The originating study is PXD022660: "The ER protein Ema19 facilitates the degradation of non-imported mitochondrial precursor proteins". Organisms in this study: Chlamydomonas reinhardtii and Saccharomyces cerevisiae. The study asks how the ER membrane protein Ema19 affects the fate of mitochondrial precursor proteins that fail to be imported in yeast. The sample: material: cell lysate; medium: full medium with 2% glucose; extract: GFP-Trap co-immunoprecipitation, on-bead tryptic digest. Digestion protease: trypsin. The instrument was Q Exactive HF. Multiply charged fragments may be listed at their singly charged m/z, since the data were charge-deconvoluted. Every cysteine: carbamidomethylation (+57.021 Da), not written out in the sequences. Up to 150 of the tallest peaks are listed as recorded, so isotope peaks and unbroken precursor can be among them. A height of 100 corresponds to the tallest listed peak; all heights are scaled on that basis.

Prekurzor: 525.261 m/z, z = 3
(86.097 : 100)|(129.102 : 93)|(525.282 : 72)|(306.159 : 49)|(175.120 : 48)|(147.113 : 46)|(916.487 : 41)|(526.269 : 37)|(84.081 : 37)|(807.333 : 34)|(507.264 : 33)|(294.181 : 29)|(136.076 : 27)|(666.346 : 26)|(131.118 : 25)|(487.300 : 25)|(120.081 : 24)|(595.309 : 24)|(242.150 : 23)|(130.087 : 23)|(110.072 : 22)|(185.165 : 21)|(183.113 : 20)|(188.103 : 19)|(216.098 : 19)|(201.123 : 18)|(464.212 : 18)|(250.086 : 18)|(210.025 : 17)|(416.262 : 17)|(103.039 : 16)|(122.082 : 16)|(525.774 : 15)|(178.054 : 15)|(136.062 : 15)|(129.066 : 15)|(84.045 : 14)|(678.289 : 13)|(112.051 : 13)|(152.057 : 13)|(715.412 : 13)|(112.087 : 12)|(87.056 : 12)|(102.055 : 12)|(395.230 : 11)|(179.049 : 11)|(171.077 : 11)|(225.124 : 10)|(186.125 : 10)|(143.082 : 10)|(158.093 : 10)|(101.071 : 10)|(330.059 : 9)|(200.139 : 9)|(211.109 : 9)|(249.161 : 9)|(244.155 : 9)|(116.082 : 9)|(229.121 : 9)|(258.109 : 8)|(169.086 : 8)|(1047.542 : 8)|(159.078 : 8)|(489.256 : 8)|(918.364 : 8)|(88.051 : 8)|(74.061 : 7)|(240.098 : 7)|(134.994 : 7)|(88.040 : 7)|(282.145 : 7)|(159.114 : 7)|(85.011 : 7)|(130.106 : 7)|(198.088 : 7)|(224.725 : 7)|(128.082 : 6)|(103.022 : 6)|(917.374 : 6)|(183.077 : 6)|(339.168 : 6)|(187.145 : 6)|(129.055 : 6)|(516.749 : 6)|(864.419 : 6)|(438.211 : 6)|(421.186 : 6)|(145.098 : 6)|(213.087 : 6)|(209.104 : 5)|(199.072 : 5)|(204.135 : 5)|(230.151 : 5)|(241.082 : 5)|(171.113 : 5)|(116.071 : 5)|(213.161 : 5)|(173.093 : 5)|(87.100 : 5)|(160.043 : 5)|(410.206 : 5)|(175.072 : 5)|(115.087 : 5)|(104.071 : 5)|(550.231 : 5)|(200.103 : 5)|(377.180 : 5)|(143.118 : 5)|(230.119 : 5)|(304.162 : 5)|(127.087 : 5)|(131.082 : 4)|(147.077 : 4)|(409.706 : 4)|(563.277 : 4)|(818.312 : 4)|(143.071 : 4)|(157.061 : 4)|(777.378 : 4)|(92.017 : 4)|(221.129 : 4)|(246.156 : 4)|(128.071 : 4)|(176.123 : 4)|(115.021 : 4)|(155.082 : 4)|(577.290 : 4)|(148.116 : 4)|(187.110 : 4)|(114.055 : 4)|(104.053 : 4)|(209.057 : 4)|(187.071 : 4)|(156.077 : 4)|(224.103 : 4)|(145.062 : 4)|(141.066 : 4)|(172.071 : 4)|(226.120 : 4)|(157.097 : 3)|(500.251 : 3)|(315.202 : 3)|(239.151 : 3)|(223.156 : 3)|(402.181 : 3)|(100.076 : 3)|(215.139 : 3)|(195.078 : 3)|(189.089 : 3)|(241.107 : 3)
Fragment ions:
175.120: y_1+ +R
306.159: y_2+ +M
563.277: y_4+ +AW
282.145: y_4++
777.378: y_6+ +VD
864.419: y_7+ +S
229.121: b_2+ +VE
158.093: y_1-NH3+
211.109: b_2-H2O+
201.123: a_2+
84.045: E-H2O immonium
86.097: L/I immonium
88.040: D immonium
102.055: E immonium
104.053: M immonium
112.087: R-NH3 immonium
87.100: L/I immonium 13C
176.123: y_1+ 13C
Suggested sequence: VEDLPGVSVDAWMR 90%
Modified residues: none
Chemical formula: C69H108N18O22S
Calculated monoisotopic mass: 1572.7606 Da
Matched intensity: 18%
Bonds covered: 6 of 13
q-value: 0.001
Source protein: Uncharacterized protein (CHLRE_06g264850v5, A0A2K3DMZ2)
Protein positions: 957-970
Taxon: Chlamydomonas reinhardtii
Observed mass: 1572.761 Da
Order not fixed by the main ion series: V1-E2, D3-V7, V9-D10, A11-W12